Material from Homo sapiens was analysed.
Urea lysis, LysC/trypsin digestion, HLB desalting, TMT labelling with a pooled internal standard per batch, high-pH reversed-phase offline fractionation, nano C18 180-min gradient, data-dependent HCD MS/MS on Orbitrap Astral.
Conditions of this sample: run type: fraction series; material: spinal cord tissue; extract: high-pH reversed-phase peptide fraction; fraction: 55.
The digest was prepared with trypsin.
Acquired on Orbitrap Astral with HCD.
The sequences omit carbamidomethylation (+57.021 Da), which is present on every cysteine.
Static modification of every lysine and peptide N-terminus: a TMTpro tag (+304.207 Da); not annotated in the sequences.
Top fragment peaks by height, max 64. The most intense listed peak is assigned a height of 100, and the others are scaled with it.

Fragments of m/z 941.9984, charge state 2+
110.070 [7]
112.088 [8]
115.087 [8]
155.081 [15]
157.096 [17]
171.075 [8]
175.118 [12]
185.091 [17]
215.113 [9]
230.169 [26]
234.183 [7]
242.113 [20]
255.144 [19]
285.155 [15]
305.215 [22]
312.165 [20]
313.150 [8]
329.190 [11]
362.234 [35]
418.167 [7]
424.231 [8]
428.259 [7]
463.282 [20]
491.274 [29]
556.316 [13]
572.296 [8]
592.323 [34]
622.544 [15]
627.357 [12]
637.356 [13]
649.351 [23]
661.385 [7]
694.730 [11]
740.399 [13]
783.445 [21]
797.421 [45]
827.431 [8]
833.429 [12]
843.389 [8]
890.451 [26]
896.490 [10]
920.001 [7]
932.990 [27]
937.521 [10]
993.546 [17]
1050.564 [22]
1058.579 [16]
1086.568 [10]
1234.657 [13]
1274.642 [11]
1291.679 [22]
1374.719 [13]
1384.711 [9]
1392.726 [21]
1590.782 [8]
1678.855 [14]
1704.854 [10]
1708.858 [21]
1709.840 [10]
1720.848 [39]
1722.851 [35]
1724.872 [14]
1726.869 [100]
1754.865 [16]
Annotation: 175.118 y1 | 329.190 y3 | 428.259 y4 | 556.316 y6 | 627.357 y7 | 740.399 y8 | 797.421 y9 | 896.490 y10 | 993.546 y11 | 1050.564 y12 | 1234.657 y14 | 1291.679 y15 | 1392.726 y16 | 362.234 b1 | 491.274 b2 | 592.323 b3 | 649.351 b4 | 833.429 b6 | 890.451 b7 | 1086.568 b9 | 1384.711 b13 | 1708.858 b17 | 255.144 y2-NH3 | 312.165 y3-NH3 | 1274.642 y15-NH3 | 1374.719 y16-H2O | 463.282 a2 | 1058.579 a9 | 932.990 p-H2O++ | 155.081 GP internal | 157.096 VG internal | 171.075 GP[Oxidation] internal | 185.091 PS internal | 242.113 GPS internal | 285.155 GAVG internal | 313.150 P[Oxidation]AGA internal | 112.088 imm R-NH3 | 305.215 tag ion
Peptide call: GETGPSGPVGP[Oxidation]AGAVGPR - very likely
PTMs: oxidation on P11
Monoisotopic mass: 1881.9869 Da
Precursor error: -2.5 ppm
Share of listed intensity explained: 61%
Species: Homo sapiens
Observed mass: 1881.982 Da